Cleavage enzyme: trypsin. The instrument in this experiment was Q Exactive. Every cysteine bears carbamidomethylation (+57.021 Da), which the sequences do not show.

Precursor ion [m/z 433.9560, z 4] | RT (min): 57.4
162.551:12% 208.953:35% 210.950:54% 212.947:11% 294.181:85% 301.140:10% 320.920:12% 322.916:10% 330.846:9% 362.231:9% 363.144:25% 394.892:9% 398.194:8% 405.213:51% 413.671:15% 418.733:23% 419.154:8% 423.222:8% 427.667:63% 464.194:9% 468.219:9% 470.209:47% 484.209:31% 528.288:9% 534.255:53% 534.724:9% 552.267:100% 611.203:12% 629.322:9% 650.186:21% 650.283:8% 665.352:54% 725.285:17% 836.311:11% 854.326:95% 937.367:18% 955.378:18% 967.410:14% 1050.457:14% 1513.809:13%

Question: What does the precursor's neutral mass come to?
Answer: Using (m/z − 1.00728) × 4, the mass is 1731.795 Da.

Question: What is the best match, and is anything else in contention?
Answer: DKDHNDEITLEEFK [0.99]

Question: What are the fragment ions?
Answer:
y2	294.181
b6 2+	363.144
y3-H2O	405.213
b7-NH3 2+	419.154
y3	423.222
b7 2+	427.667
b8 2+	484.209
y4-H2O	534.255
y4	552.267
y5	665.352
b6	725.285
b7-H2O	836.311
b7	854.326
b8	967.410
b9-H2O	1050.457